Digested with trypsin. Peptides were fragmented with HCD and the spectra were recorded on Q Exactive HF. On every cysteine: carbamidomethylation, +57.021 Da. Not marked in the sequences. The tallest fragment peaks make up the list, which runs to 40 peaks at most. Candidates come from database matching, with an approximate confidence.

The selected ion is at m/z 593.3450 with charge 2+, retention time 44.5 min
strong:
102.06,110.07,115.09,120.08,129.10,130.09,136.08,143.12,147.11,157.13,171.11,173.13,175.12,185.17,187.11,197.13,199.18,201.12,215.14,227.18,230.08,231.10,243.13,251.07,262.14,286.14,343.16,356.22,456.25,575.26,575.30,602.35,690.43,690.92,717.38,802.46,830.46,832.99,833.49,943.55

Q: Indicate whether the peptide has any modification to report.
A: Yes. Present: deamidation on Q2.

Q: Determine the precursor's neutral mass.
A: 1184.675 Da, calculated as (m/z − 1.00728) × 2.

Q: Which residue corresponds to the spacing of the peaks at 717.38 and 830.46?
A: The gap comes to 113.08. The residue that fits is leucine or isoleucine (L/I), residue mass 113.08.

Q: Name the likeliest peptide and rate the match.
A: IQ[Deamidated]LIDNLLDK
Confidence: almost certain, 99%

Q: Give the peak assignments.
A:
ion	m/z
b2	243.13
a2	215.14
y6	717.38
y1-H2O	129.10
y1	147.11
y1-NH3	130.09
y7	830.46
internal IDN	343.16
y8	943.55
y5	602.35
y2	262.14
b3	356.22
internal LIDN	456.25